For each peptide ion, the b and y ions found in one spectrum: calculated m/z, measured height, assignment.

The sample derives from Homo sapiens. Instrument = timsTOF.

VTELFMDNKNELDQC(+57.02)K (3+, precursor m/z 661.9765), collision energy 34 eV
1. mass: 1263.563 | rel_int: 491 | assignment: y10
2. mass: 1192.567 | rel_int: 571 | assignment: b10
3. mass: 1148.536 | rel_int: 161 | assignment: y9
4. mass: 942.927 | rel_int: 669 | assignment: y15^2+
5. mass: 906.399 | rel_int: 554 | assignment: y7
6. mass: 892.403 | rel_int: 241 | assignment: y14^2+
7. mass: 836.386 | rel_int: 232 | assignment: b7
8. mass: 827.882 | rel_int: 669 | assignment: y13^2+
9. mass: 792.356 | rel_int: 366 | assignment: y6
10. mass: 775.364 | rel_int: 420 | assignment: b13^2+
11. mass: 771.340 | rel_int: 571 | assignment: y12^2+
12. mass: 697.806 | rel_int: 518 | assignment: y11^2+
13. mass: 663.313 | rel_int: 768 | assignment: y5
14. mass: 632.285 | rel_int: 89 | assignment: y10^2+
15. mass: 590.318 | rel_int: 750 | assignment: b5
16. mass: 574.772 | rel_int: 857 | assignment: y9^2+
17. mass: 550.229 | rel_int: 794 | assignment: y4
18. mass: 443.250 | rel_int: 527 | assignment: b4
19. mass: 435.202 | rel_int: 777 | assignment: y3
20. mass: 330.166 | rel_int: 447 | assignment: b3
21. mass: 307.143 | rel_int: 1000 | assignment: y2

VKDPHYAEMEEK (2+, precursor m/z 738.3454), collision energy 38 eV
1. mass: 1248.520 | rel_int: 532 | assignment: y10
2. mass: 1133.493 | rel_int: 658 | assignment: y9
3. mass: 899.382 | rel_int: 443 | assignment: y7
4. mass: 740.373 | rel_int: 519 | assignment: b6
5. mass: 736.318 | rel_int: 1000 | assignment: y6
6. mass: 665.281 | rel_int: 886 | assignment: y5
7. mass: 343.198 | rel_int: 557 | assignment: b3
8. mass: 276.155 | rel_int: 367 | assignment: y2

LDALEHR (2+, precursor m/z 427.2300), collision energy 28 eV
1. mass: 740.369 | rel_int: 1000 | assignment: y6
2. mass: 625.342 | rel_int: 973 | assignment: y5
3. mass: 554.305 | rel_int: 709 | assignment: y4
4. mass: 441.220 | rel_int: 491 | assignment: y3
5. mass: 312.178 | rel_int: 555 | assignment: y2
6. mass: 300.155 | rel_int: 609 | assignment: b3

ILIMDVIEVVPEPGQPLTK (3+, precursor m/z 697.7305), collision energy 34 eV
1. mass: 1026.590 | rel_int: 211 | assignment: b9
2. mass: 966.525 | rel_int: 1000 | assignment: y9
3. mass: 927.522 | rel_int: 678 | assignment: b8
4. mass: 798.479 | rel_int: 578 | assignment: b7
5. mass: 740.430 | rel_int: 144 | assignment: y7
6. mass: 685.395 | rel_int: 300 | assignment: b6
7. mass: 586.327 | rel_int: 745 | assignment: b5
8. mass: 483.766 | rel_int: 878 | assignment: y9^2+
9. mass: 370.719 | rel_int: 778 | assignment: y7^2+

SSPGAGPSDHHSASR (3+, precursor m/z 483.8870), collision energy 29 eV
1. mass: 1050.471 | rel_int: 654 | assignment: y10
2. mass: 993.450 | rel_int: 495 | assignment: y9
3. mass: 896.397 | rel_int: 505 | assignment: y8
4. mass: 638.295 | rel_int: 617 | assignment: y13^2+
5. mass: 589.768 | rel_int: 1000 | assignment: y12^2+
6. mass: 557.279 | rel_int: 271 | assignment: y5
7. mass: 420.220 | rel_int: 542 | assignment: y4
8. mass: 333.188 | rel_int: 589 | assignment: y3

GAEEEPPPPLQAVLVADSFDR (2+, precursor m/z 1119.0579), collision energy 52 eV
1. mass: 1527.817 | rel_int: 549 | assignment: y14
2. mass: 1428.737 | rel_int: 206 | assignment: b14
3. mass: 1333.711 | rel_int: 461 | assignment: y12
4. mass: 1315.653 | rel_int: 480 | assignment: b13
5. mass: 1220.627 | rel_int: 274 | assignment: y11
6. mass: 1216.584 | rel_int: 500 | assignment: b12
7. mass: 1145.547 | rel_int: 529 | assignment: b11
8. mass: 1092.568 | rel_int: 774 | assignment: y10
9. mass: 1021.531 | rel_int: 686 | assignment: y9
10. mass: 922.463 | rel_int: 863 | assignment: y8
11. mass: 809.379 | rel_int: 1000 | assignment: y7
12. mass: 710.310 | rel_int: 657 | assignment: y6
13. mass: 710.299 | rel_int: 774 | assignment: b7
14. mass: 639.273 | rel_int: 294 | assignment: y5
15. mass: 613.246 | rel_int: 579 | assignment: b6
16. mass: 524.246 | rel_int: 794 | assignment: y4
17. mass: 516.194 | rel_int: 784 | assignment: b5
18. mass: 387.151 | rel_int: 627 | assignment: b4

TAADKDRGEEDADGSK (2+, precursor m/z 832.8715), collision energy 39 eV
1. mass: 1259.550 | rel_int: 1000 | assignment: b12
2. mass: 1188.513 | rel_int: 343 | assignment: b11
3. mass: 944.443 | rel_int: 105 | assignment: b9
4. mass: 758.379 | rel_int: 495 | assignment: b7
5. mass: 592.257 | rel_int: 810 | assignment: y6
6. mass: 487.251 | rel_int: 552 | assignment: b5
7. mass: 477.230 | rel_int: 343 | assignment: y5

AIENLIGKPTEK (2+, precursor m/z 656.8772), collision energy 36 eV
1. mass: 1128.626 | rel_int: 133 | assignment: y10
2. mass: 999.583 | rel_int: 388 | assignment: y9
3. mass: 885.540 | rel_int: 188 | assignment: y8
4. mass: 772.456 | rel_int: 697 | assignment: y7
5. mass: 659.372 | rel_int: 376 | assignment: y6
6. mass: 602.351 | rel_int: 315 | assignment: y5
7. mass: 541.298 | rel_int: 582 | assignment: b5
8. mass: 474.256 | rel_int: 1000 | assignment: y4
9. mass: 428.214 | rel_int: 442 | assignment: b4
10. mass: 314.171 | rel_int: 333 | assignment: b3

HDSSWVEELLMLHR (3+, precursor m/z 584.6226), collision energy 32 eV
1. mass: 1083.474 | rel_int: 199 | assignment: b9
2. mass: 1040.556 | rel_int: 542 | assignment: y8
3. mass: 970.390 | rel_int: 120 | assignment: b8
4. mass: 911.513 | rel_int: 259 | assignment: y7
5. mass: 841.348 | rel_int: 361 | assignment: b7
6. mass: 789.375 | rel_int: 277 | assignment: b13^2+
7. mass: 782.471 | rel_int: 367 | assignment: y6
8. mass: 712.305 | rel_int: 1000 | assignment: b6
9. mass: 669.386 | rel_int: 825 | assignment: y5
10. mass: 613.237 | rel_int: 494 | assignment: b5
11. mass: 556.302 | rel_int: 850 | assignment: y4
12. mass: 542.241 | rel_int: 169 | assignment: b9^2+
13. mass: 485.699 | rel_int: 367 | assignment: b8^2+
14. mass: 427.157 | rel_int: 404 | assignment: b4
15. mass: 425.262 | rel_int: 307 | assignment: y3
16. mass: 253.093 | rel_int: 126 | assignment: b2

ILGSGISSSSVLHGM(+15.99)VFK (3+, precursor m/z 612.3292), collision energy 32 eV
1. mass: 1294.646 | rel_int: 225 | assignment: y12
2. mass: 1207.614 | rel_int: 496 | assignment: y11
3. mass: 1033.550 | rel_int: 252 | assignment: y9
4. mass: 861.448 | rel_int: 721 | assignment: y17^2+
5. mass: 847.449 | rel_int: 522 | assignment: y7
6. mass: 804.906 | rel_int: 910 | assignment: y16^2+
7. mass: 734.365 | rel_int: 982 | assignment: y6
8. mass: 732.879 | rel_int: 775 | assignment: y14^2+
9. mass: 704.369 | rel_int: 162 | assignment: y13^2+
10. mass: 647.827 | rel_int: 676 | assignment: y12^2+
11. mass: 604.311 | rel_int: 1000 | assignment: y11^2+
12. mass: 597.307 | rel_int: 360 | assignment: y5
13. mass: 294.181 | rel_int: 648 | assignment: y2

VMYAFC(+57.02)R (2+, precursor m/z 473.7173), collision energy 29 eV
1. mass: 847.359 | rel_int: 197 | assignment: y6
2. mass: 716.318 | rel_int: 1000 | assignment: y5
3. mass: 553.255 | rel_int: 793 | assignment: y4
4. mass: 482.218 | rel_int: 335 | assignment: y3
5. mass: 465.217 | rel_int: 384 | assignment: b4